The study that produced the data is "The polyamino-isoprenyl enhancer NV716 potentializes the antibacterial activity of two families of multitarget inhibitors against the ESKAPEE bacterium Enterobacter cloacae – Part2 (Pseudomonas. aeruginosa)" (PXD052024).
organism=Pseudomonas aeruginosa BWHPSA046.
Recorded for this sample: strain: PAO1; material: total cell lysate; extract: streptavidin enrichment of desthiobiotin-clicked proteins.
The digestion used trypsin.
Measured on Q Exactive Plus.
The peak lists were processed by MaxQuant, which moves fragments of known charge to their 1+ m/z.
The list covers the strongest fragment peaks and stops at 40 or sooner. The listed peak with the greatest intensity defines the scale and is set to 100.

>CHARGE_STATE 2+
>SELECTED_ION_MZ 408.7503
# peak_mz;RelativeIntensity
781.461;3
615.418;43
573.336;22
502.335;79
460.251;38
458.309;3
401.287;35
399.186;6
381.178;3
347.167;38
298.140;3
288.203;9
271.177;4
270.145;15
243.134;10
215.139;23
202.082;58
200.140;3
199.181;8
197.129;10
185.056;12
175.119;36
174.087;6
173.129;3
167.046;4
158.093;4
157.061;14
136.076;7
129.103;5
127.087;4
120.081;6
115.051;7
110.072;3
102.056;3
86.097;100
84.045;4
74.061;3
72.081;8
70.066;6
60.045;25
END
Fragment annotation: 175.12 -> y1, 288.20 -> y2, 401.29 -> y3, 502.34 -> y4, 615.42 -> y5, 202.08 -> b2, 158.09 -> y1-NH3, 271.18 -> y2-NH3, 185.06 -> b2-NH3, 298.14 -> b3-NH3, 399.19 -> b4-NH3, 60.05 -> a1, 174.09 -> a2, 197.13 -> internal IT-H2O, 215.14 -> internal IT, 74.06 -> immonium T, 86.10 -> immonium L/I
Rank 1: SNITLLR, probability 99%
PTMs: none; Elemental formula: C35H65N11O11; Calculated mass: 815.4865 Da; Error: -0.6 ppm; Share of listed intensity explained: 68%; Bond coverage: 5 of 6; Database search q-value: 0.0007; Protein: Aconitate hydratase B (acnB, Q9I2V5)